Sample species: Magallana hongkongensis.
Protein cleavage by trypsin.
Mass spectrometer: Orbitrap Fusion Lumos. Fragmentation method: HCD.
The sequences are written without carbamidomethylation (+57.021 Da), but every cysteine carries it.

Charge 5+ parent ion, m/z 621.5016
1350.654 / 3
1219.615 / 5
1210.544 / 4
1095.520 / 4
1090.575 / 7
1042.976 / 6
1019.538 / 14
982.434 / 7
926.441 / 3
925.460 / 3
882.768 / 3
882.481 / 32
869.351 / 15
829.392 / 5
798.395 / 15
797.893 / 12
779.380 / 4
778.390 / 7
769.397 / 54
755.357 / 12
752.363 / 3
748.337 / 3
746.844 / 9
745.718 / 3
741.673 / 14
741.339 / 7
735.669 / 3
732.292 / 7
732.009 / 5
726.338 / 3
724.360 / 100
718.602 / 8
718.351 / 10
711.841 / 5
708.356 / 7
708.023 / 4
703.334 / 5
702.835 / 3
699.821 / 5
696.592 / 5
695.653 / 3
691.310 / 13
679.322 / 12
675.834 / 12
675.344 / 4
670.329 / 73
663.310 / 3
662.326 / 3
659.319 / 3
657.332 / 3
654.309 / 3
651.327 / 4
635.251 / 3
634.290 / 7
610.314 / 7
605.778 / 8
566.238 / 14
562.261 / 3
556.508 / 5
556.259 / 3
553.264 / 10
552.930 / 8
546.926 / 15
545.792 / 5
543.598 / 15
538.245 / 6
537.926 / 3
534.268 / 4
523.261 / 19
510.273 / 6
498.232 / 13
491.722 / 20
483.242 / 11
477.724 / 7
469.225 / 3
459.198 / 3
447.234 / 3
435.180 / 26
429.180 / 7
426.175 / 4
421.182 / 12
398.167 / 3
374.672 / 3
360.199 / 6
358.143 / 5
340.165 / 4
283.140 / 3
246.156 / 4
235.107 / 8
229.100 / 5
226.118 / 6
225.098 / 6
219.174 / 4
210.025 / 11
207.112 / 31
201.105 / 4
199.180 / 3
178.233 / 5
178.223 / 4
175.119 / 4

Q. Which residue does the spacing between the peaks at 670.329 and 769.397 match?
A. With a residue mass of 99.068, valine (V) matches the gap of 99.068.

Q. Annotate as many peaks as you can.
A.
m/z 175.119: y1 +R
m/z 246.156: y2 +A
m/z 360.199: y3 +N
m/z 523.261: y4 +Y
m/z 670.329: y5 +F
m/z 769.397: y6 +V
m/z 882.481: y7 +L
m/z 1019.538: y8 +H
m/z 510.273: y8^2
m/z 1090.575: y9 +A
m/z 545.792: y9^2
m/z 1219.615: y10 +E
m/z 610.314: y10^2
m/z 1350.654: y11 +M
m/z 675.834: y11^2
m/z 724.360: y12^2 +P
m/z 483.242: y12^3
m/z 797.893: y13^2 +F
m/z 708.023: y18^3
m/z 745.718: y19^3 +L
m/z 235.107: b2 +SF
m/z 459.198: b4 +SH
m/z 732.292: b7 +GSE
m/z 869.351: b8 +H
m/z 435.180: b8^2
m/z 982.434: b9 +L
m/z 491.722: b9^2
m/z 1095.520: b10 +I
m/z 1210.544: b11 +D
m/z 605.778: b11^2
m/z 634.290: b12^2 +G
m/z 691.310: b13^2 +N
m/z 755.357: b14^2 +K
m/z 552.930: b15^3 +F
m/z 1042.976: b19^2
m/z 695.653: b19^3
m/z 741.339: b20^3 +H
m/z 426.175: b8-H2O^2
m/z 746.844: b14-NH3^2
m/z 207.112: a2
m/z 201.105: internal PM-CO
m/z 225.098: internal SH
m/z 229.100: internal PM
m/z 358.143: internal PME
m/z 429.180: internal PMEA
m/z 447.234: internal GNKF
m/z 566.238: internal PMEAH
m/z 679.322: internal PMEAHL
m/z 553.264: b15^3 isotope
m/z 708.356: y18^3 isotope
m/z 741.673: b20^3 isotope
m/z 798.395: y13^2 isotope

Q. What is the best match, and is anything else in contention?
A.
1) SFSHGSEHLIDGNKFPMEAHLVFYNAR, near certain